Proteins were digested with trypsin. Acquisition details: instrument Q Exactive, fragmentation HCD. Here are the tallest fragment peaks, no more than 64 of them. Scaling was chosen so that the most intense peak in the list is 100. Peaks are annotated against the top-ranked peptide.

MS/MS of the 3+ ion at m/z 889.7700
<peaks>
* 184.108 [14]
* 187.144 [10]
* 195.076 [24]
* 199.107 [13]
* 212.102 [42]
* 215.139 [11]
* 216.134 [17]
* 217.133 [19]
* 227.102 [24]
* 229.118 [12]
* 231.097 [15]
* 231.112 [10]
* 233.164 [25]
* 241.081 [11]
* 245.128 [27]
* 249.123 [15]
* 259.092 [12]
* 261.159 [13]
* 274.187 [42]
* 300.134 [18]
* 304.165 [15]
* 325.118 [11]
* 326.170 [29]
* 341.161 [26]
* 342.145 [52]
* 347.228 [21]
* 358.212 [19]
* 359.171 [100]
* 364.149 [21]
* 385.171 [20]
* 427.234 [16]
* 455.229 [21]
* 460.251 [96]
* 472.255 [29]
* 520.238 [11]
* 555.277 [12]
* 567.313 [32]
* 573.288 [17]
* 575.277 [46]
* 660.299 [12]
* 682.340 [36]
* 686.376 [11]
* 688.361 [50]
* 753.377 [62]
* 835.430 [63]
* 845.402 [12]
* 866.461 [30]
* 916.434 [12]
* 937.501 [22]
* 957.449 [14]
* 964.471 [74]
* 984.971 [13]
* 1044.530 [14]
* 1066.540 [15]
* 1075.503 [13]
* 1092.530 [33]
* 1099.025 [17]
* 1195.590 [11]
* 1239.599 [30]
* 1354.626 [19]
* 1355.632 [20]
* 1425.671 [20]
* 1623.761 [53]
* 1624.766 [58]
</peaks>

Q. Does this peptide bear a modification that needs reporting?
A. None.

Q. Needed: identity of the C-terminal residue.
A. R, that is, arginine.

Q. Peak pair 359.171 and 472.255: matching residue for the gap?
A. A residue mass of 113.084, that of leucine or isoleucine (L/I), matches the observed gap of 113.084.

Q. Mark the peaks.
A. y2 274.187 | y4 460.251 | y5 575.277 | y6 688.361 | y7 835.430 | y8 964.471 | y9 1092.530 | y10 1239.599 | y11 1354.626 | y12 1425.671 | y14 1623.761 | b2 212.102 | b3 359.171 | b4 472.255 | b9 1044.530 | y9-NH3 1075.503 | b2-NH3 195.076 | b3-H2O 341.161 | b3-NH3 342.145 | b4-NH3 455.229 | a2 184.108 | PT internal 199.107 | SK internal 216.134 | PF-CO internal 217.133 | EP internal 227.102 | LD internal 229.118 | FI-CO internal 233.164 | PF internal 245.128 | FI internal 261.159 | PFI internal 358.212 | PTAD internal 385.171 | PTADFQ internal 660.299 | y11 isotope 1355.632 | y14 isotope 1624.766

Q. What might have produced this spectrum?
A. NPFILDSKEPTADFQEFLDGEVR - very strong

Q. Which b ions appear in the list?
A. b2, b3, b4 and b9.

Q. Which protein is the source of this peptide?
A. Pyruvate:ferredoxin oxidoreductase (nifJ1, L7VLU8, Thermoclostridium stercorarium), residues 1119 to 1141.